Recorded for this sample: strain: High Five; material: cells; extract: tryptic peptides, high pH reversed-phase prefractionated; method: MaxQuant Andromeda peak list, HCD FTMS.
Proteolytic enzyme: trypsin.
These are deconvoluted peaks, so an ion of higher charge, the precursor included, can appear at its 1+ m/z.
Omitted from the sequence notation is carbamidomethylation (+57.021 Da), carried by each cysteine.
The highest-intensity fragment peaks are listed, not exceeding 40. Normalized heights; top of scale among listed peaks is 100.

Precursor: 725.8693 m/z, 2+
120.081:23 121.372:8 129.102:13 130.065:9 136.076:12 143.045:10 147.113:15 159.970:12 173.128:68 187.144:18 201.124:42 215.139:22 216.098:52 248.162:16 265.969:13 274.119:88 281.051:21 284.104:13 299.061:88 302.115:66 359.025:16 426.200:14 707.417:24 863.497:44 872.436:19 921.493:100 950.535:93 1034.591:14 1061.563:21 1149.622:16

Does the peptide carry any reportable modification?
Modifications to report: none.

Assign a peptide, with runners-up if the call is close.
DWAQSGVAQLFTK 0.99

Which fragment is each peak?
120.081: imm. F | 129.102: y1-H2O | 147.113: y1 | 216.098: internal QS | 248.162: y2 | 274.119: a2 | 284.104: b2-H2O | 302.115: b2 | 707.417: y6 | 863.497: y8 | 950.535: y9 | 1061.563: y10-NH3 | 1149.622: y11

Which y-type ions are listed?
y1, y2, y6, y8, y9 and y11.